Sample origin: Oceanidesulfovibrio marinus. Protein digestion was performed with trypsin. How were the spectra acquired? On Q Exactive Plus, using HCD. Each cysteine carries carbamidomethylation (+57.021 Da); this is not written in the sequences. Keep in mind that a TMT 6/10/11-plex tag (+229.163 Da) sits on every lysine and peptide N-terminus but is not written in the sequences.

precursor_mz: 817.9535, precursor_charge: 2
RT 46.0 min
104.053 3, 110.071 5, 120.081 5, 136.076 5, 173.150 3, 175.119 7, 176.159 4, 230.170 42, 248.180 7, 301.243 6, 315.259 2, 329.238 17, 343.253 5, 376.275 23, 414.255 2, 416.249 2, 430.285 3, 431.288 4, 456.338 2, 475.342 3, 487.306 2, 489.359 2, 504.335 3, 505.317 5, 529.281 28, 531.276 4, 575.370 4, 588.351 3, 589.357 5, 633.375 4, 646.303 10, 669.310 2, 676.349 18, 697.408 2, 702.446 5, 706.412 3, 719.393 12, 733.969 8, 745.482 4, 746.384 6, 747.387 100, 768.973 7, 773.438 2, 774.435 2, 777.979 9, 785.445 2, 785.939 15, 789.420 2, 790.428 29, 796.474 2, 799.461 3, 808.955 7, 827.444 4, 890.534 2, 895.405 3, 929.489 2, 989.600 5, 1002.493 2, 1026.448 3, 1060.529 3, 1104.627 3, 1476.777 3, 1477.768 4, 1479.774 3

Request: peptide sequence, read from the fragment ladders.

Neutral mass 1633.892 Da (precursor m/z 817.9535, 2+).

y-ion ladder, read starting at the C-terminus, from H2O plus a proton (19.018):
y1 376.275: +357.257 = K(+229.16)
y2 504.335: +128.060 = Q
y3 575.370: +71.035 = A
y4 706.412: +131.042 = M
y6 890.534: +184.122 = a gap consistent with A + L/I
y7 989.600: +99.066 = V
y8 1104.627: +115.027 = D
Whole peptide (MH+) minus the last y ion: 530.27 = a gap consistent with D + W, after taking off the terminal +229.16

The b ions, taken from the N-terminus, build up from a proton (1.007):
b1 416.249: +415.242 = W with the terminal +229.16
b2 531.276: +115.027 = D
b3 646.303: +115.027 = D
b? 929.489: +283.186 = a stretch that the mass alone does not identify
b? 1060.529: +131.040 = M
Interval from the last b ion to the full peptide (MH+ less H2O): 556.36 = a stretch that the mass alone does not identify

What the steps support is WDDV[184.122]MAQK; they leave the rest open.

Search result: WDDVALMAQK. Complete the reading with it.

The gap of 184.122 is AL, calculated 184.121.
The peptide's calculated mass is 1633.890 Da.

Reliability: 99%
Annotation: tag ion (230.170) | y(1) (376.275) | b(3) (646.303) | y(7) (989.600) | b(2) (531.276) | y(3) (575.370) | y(4) (706.412) | y(2) (504.335) | y(8) (1104.627) | b(7) (1060.529) | immonium M (104.053) | y(6) (890.534) | y(2)-NH3 (487.306) | b(6) (929.489) | b(1) (416.249)